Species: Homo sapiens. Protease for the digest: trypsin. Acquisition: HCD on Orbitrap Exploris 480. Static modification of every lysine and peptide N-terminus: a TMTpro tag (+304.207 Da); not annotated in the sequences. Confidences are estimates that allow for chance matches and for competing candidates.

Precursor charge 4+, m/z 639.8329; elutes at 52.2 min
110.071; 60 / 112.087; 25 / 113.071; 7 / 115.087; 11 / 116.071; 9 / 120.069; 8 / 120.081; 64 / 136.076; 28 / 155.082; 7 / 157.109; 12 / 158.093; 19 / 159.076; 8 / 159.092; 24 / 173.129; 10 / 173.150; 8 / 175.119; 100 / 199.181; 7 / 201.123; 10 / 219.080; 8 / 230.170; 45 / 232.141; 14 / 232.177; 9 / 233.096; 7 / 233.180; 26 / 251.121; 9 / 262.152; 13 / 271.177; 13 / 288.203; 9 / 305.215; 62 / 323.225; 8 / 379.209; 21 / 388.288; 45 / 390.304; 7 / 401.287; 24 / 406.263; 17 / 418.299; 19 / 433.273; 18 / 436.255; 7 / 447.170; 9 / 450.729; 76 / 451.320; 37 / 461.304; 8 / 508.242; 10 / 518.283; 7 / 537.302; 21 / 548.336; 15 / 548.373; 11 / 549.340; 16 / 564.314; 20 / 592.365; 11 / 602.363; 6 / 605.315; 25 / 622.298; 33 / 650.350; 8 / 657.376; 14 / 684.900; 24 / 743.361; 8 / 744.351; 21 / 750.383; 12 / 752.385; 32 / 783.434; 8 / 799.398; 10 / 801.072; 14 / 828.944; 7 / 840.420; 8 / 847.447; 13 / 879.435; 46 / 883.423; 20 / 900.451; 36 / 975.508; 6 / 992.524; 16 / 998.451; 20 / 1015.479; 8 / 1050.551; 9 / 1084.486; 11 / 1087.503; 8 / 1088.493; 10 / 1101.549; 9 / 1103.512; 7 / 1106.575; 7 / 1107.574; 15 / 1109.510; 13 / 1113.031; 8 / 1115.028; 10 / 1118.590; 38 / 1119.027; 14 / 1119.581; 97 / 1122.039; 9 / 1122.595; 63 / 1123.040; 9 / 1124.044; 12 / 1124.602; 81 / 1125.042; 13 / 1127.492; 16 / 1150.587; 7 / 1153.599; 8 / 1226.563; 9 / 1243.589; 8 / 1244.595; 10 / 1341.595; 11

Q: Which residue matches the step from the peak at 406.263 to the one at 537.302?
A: The gap amounts to 131.039; the matching residue is methionine (M) at residue mass 131.040.

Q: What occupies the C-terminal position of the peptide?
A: Arginine (R)

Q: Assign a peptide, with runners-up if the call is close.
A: TMTQKDVEDMFSRFGR
Certainty: high, 99%

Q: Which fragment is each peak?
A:
  112.087 imm. R-NH3
  120.081 imm. F
  157.109 y1-H2O
  158.093 y1-NH3
  175.119 y1
  232.141 y2
  305.215 intact tag
  379.209 y3
  406.263 b1
  450.729 y7²⁺
  508.242 y8²⁺
  518.283 y4-NH3
  537.302 b2
  605.315 y5-NH3
  622.298 y10²⁺
  657.376 b6²⁺
  752.385 y6-NH3
  828.944 b9²⁺
  883.423 y7-NH3
  900.451 y7
  998.451 y8-NH3
  1015.479 y8
  1127.492 y9-NH3
  1226.563 y10-NH3
  1243.589 y10
  1244.595 y10 iso1
  1341.595 y11-NH3

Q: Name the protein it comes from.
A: ELAV-like protein 1 (ELAVL1, Q15717), residues 116 to 131.

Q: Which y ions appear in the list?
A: y1, y2, y3, y7, y8 and y10.

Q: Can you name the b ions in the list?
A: b1, b2, b6 and b9.